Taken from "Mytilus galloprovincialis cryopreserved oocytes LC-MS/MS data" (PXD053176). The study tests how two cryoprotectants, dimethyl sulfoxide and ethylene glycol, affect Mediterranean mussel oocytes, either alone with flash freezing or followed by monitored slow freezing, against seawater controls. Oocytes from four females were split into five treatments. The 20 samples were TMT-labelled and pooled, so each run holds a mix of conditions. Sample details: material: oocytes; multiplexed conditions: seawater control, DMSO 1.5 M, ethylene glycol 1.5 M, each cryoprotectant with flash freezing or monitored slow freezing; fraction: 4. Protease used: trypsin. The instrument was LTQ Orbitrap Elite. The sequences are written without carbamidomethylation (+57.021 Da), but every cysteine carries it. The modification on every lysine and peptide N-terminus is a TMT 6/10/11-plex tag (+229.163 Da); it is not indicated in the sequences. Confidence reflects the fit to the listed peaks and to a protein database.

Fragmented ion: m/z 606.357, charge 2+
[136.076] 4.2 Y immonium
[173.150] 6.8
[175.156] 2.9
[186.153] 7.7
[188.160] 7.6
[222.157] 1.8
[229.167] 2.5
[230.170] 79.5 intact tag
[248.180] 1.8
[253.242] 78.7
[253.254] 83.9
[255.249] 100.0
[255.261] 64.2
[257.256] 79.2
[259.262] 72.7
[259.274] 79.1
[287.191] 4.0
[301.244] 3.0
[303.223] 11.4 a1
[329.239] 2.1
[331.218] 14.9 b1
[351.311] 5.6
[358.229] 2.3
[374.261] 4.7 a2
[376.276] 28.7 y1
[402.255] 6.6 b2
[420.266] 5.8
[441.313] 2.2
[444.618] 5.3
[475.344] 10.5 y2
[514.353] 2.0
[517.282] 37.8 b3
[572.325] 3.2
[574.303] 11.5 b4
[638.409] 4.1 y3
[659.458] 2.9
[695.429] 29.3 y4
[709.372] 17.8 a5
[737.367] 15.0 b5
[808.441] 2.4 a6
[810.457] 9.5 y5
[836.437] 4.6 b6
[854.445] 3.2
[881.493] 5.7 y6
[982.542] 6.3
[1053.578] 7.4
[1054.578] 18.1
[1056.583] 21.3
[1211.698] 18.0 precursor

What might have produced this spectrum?
TAN(deam)GYVK
Certainty: 99%

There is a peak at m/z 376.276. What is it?
What appears at m/z 376.276 is y1, namely the last residue (K), charge 1+.

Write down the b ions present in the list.
b1, b2, b3, b4, b5 and b6.

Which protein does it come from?
VWFD domain-containing protein (MGAL_10B092382A, A0A8B6HNF8), residues 1834 to 1840 (other genes whose proteins hold it: 2).